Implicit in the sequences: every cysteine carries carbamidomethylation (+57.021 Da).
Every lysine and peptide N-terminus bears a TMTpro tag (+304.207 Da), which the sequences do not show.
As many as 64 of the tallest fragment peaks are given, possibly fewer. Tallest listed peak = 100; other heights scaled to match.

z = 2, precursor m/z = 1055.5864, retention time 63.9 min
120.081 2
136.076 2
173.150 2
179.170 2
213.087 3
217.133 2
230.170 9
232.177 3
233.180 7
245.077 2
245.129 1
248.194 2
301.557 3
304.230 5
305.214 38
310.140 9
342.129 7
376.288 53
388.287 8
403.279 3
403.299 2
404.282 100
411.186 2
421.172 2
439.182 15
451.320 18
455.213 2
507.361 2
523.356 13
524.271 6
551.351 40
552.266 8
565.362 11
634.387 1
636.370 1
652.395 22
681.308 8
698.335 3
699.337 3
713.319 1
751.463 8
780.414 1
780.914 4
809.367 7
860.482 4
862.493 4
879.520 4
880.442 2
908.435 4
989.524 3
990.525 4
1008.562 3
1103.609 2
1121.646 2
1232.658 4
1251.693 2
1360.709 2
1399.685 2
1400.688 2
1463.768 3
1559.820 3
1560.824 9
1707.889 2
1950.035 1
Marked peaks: y(1) +K 451.320, y(2) +N 565.362, y(3) +S 652.395, y(4) +V 751.463, y(5) +Q 879.520, y(6) +E 1008.562, y(7) +I 1121.646, y(11) 1559.820, y(11)(2+) 780.414, b(1) +V 404.282, b(2) +F 551.351, b(5) +PPD 860.482, b(6) +E 989.524, y(3)-H2O 634.387, y(5)-NH3 862.493, a(1) 376.288, a(2) 523.356, int PD 213.087, int FP-CO 217.133, int DE 245.077, int FP 245.129, int PPD 310.140, int PDE 342.129, int PPDE 439.182, int PDEI 455.213, int PPDEI 552.266, int PPDEIE 681.308, imm. F 120.081, tag ion 305.214
Proposed peptides:
1. VFPPDEIEQVSNK: 0.99
PTMs: only the fixed ones
Formula: C83[13C]14H154N18[15N]4O29
Calculated monoisotopic mass: 2109.1603 Da
Precursor error: -1.0 ppm
Intensity explained: 77%
Bonds covered: 10 of 12
Measured neutral mass: 2109.158 Da
Stretches of unproven order: P3-D5

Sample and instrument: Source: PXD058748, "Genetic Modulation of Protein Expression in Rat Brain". Origin (species): Rattus norvegicus. Sample details: material: whole brain. Peptides were produced with trypsin as the protease. The measurements used Orbitrap Fusion as the mass spectrometer and HCD for fragmentation.